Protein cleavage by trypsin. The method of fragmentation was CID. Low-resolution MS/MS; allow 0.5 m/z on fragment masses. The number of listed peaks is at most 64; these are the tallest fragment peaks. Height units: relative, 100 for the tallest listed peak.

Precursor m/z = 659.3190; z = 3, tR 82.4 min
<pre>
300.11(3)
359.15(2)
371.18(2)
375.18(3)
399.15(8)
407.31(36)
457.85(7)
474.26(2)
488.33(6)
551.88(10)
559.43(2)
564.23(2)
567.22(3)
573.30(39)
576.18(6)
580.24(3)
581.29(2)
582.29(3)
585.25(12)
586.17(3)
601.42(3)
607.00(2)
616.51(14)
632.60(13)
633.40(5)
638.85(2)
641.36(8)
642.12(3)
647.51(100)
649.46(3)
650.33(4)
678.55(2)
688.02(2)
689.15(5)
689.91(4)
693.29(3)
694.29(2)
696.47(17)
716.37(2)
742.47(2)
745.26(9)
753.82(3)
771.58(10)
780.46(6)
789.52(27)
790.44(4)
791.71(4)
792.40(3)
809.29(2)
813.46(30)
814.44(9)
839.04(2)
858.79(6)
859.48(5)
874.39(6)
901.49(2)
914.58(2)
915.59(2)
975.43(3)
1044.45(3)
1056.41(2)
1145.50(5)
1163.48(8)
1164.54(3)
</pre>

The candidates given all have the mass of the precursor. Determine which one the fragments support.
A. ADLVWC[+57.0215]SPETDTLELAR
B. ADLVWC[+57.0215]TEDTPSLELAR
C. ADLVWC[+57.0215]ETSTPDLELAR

Answer C: ADLVWC[+57.0215]ETSTPDLELAR. Match counts for b and y ions: 12 for A, 13 for B and 20 for C.

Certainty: confident, 99%
Fragment matches:
300.11 b_3
399.15 b_4
407.31 y_7 2+
457.85 y_8 2+
551.88 y_10 2+
573.30 b_10-H2O 2+
582.29 b_10 2+
585.25 b_5
586.17 b_5 iso1
601.42 y_5
616.51 y_11 2+
696.47 y_12 2+
716.37 y_6
745.26 b_6
789.52 y_13 2+
813.46 y_7
814.44 y_7 iso1
839.04 y_14 2+
874.39 b_7
901.49 b_16 2+
914.58 y_8
975.43 b_8
1044.45 b_9-H2O
1145.50 b_10-H2O
1163.48 b_10
1164.54 b_10 iso1